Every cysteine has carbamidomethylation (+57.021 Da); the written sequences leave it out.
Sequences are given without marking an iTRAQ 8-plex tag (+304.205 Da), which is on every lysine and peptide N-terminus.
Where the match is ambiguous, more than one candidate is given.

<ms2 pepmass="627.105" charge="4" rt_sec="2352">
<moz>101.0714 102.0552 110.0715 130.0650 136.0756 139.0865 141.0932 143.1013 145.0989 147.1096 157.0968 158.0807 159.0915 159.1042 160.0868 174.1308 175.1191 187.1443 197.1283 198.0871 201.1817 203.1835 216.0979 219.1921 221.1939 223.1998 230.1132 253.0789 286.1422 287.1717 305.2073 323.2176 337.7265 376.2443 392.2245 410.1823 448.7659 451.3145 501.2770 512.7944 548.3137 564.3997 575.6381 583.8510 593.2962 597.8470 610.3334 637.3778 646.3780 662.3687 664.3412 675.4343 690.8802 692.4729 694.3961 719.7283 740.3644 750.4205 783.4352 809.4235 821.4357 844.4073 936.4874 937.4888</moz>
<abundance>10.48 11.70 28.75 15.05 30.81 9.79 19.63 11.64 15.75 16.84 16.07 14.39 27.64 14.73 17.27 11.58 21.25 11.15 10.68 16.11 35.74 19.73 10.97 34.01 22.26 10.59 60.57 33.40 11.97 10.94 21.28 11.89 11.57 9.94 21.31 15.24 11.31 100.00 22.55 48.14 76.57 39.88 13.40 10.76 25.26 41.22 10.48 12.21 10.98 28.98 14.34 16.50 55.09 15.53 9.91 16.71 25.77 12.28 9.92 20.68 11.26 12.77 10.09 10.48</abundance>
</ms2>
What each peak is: y1 (451.3145) | b8++ (548.3137) | b11++ (690.8802) | b7++ (512.7944) | b9++ (597.8470) | y2 (564.3997) | b10++ (662.3687) | immonium H (110.0715) | b5++ (392.2245) | y3-NH3 (675.4343) | immonium E (102.0552) | b6++ (448.7659) | b13++ (821.4357) | b4 (646.3780) | immonium Q (101.0714) | b1 (376.2443) | b5 (783.4352)
Top hit: AAQAHLQAVEGFNTAQLK
Confidence: 0.99
Modifications: only the fixed ones | Calculated mass: 2504.3961 Da | Share of listed intensity explained: 39% | Cleavages seen: 12 of 17 | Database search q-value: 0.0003 | Protein match: Beta-thymosin 3 (C7M84_021315, A0A423U8V3) | Protein positions: 455-472 | Species: Penaeus vannamei

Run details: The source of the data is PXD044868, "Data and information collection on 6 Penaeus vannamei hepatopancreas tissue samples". The sample was taken from Penaeus vannamei. enzyme=trypsin. Measured on Q Exactive HF.